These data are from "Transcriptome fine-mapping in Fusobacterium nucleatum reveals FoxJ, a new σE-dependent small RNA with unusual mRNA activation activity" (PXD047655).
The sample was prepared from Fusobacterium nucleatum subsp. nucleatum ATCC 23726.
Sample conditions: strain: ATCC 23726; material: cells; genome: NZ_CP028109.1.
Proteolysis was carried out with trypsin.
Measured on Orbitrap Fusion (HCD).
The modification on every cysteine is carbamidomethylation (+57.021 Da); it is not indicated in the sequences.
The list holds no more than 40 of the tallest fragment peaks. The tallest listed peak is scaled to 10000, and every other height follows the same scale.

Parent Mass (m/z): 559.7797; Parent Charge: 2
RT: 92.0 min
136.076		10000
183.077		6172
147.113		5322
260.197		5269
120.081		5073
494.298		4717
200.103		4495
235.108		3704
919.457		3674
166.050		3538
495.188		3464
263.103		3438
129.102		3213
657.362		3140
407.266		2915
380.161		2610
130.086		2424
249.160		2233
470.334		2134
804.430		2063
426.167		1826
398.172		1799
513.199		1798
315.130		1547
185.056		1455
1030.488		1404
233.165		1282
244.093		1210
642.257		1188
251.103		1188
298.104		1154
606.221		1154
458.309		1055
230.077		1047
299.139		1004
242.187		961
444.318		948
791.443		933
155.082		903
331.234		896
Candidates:
- AQDFYSFLK: 99%
Formula: C54H75N11O15
Precursor mass error: +0.4 ppm
Explained intensity: 78%
Bond coverage: 7 of 8
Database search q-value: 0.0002
Protein match: Metal-dependent carboxypeptidase (taq, D5RE17)
Position in protein: 316-324
Protein's organism: Fusobacterium nucleatum
Order taken from the database: A1-Q2
Ions assigned:
147.113 y1 +K
260.197 y2 +L
407.266 y3 +F
494.298 y4 +S
657.362 y5 +Y
804.430 y6 +F
919.457 y7 +D
200.103 b2 +AQ
315.130 b3 +D
129.102 y1-H2O
130.086 y1-NH3
242.187 y2-H2O
1030.488 y8-NH3
183.077 b2-NH3
298.104 b3-NH3
235.108 int(SF)
244.093 int(QD)
251.103 int(YS)
263.103 int(DF)
380.161 int(FYS-H2O)
398.172 int(FYS)
426.167 int(DFY)
513.199 int(DFYS)
120.081 immonium F
136.076 immonium Y